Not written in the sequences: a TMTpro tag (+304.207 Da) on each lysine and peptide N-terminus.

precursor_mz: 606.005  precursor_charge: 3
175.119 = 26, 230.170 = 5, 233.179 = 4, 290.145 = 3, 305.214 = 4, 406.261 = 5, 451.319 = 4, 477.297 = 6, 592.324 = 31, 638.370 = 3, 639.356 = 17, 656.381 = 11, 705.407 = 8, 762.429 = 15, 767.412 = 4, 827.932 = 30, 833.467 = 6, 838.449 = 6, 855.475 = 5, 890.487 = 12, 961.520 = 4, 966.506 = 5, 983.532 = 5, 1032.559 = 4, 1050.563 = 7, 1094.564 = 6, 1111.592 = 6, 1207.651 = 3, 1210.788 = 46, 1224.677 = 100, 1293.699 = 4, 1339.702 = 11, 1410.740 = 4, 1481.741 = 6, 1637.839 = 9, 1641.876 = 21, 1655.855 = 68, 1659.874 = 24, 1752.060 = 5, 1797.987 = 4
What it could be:
* TAN[+0.9840]LGAGAAQPLRDR, probability 99%
Chemical formula: C70[13C]7H131N23[15N]2O25
Theoretical neutral mass: 1814.9923 Da
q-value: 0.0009
Protein's organism: Mus musculus
Precursor neutral mass: 1814.993 Da
Residues the ladder does not order: P11-R13
Assigned peaks:
175.119,y1
290.145,y2
656.381,y5
855.475,y7
983.532,y9
1111.592,y11
1224.677,y12
1339.702,y13
1410.740,y14
406.261,b1
477.297,b2
592.324,b3
705.407,b4
762.429,b5
833.467,b6
890.487,b7
961.520,b8
1032.559,b9
1641.876,b14
638.370,y5-H2O
639.356,y5-NH3
767.412,y6-NH3
838.449,y7-NH3
966.506,y9-NH3
1094.564,y11-NH3
1207.651,y12-NH3
305.214,tag ion

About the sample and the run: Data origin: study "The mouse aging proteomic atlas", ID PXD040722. Sample: Mus musculus. Recorded for this sample: strain: C57BL/6J; genotype: wild type; mixed in run: ages 6, 15, 24 and 30 months. Proteolysis: trypsin. Mass spectrometer used: Orbitrap Fusion Lumos.